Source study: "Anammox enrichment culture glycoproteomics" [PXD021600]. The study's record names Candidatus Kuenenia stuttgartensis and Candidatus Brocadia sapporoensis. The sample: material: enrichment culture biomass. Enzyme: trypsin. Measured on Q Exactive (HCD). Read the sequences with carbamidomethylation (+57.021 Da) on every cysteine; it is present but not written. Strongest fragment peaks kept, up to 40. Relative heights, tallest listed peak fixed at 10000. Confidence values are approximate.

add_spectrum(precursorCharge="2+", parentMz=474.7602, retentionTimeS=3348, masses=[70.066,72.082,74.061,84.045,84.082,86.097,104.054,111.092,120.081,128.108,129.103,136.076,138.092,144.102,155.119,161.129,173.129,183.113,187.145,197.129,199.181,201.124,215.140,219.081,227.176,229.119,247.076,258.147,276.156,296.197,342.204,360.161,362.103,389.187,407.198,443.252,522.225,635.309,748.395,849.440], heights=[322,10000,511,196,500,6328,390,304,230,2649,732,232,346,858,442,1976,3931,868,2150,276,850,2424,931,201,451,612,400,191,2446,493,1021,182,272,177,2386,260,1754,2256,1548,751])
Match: no reliable match